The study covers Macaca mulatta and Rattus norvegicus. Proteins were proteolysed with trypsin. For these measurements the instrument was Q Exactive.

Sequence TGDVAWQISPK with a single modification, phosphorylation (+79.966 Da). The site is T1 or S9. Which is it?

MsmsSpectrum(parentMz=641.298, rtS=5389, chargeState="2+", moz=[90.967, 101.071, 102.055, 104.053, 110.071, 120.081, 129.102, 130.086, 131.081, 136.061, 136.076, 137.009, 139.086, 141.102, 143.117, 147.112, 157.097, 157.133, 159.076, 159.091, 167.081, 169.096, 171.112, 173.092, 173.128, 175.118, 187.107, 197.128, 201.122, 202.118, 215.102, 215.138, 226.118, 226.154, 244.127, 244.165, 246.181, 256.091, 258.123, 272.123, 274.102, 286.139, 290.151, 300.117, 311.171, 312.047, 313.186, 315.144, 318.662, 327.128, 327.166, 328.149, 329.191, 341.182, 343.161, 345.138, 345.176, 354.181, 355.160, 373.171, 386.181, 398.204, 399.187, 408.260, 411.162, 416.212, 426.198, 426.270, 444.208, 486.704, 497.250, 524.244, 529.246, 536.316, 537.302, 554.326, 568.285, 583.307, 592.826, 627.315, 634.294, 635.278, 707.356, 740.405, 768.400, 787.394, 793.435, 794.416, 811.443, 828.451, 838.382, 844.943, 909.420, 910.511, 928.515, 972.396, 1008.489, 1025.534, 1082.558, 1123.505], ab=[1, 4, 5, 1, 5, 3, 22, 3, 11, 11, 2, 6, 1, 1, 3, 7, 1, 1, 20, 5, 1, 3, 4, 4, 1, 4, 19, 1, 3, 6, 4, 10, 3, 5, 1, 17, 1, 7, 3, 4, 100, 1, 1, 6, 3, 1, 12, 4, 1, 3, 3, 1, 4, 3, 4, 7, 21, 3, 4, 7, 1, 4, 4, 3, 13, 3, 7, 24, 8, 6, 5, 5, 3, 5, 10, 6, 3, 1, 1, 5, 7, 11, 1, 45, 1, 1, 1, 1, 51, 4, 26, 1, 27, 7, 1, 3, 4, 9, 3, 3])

With the modification at S9, the peptide reads TGDVAWQIS[+79.9663]PK. The ions b3 at 274.102, y6 at 838.382 and y7 at 909.420 fit S9 and not T1.

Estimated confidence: 99%
Marked peaks: imm. Q = 101.071, y1-H2O = 129.102, y1-NH3 = 130.086, a2 = 131.081, VA-CO internal = 143.117, y1 = 147.112, b2 = 159.076, imm. W = 159.091, VA internal = 171.112, DV-CO internal = 187.107, DV internal = 215.102, y2-H2O = 226.154, y2 = 244.165, b3-H2O = 256.091, AW internal = 258.123, GDV internal = 272.123, b3 = 274.102, DVA internal = 286.139, y3-H3PO4 = 313.186, WQ internal = 315.144, GDVA internal = 343.161, a4 = 345.176, b4-H2O = 355.160, b4 = 373.171, AWQ internal = 386.181, y3 = 411.162, a5 = 416.212, b5-H2O = 426.198, y4-H3PO4 = 426.270, b5 = 444.208, y4 = 524.244, y5-H3PO4 = 554.326, y5-H2O = 634.294, y5-NH3 = 635.278, y6-H3PO4 = 740.405, y7-H3PO4 = 811.443, y6 = 838.382, y7 = 909.420, y8-H3PO4 = 910.511, y8 = 1008.489, y9-H3PO4 = 1025.534, y10-H3PO4 = 1082.558, y9 = 1123.505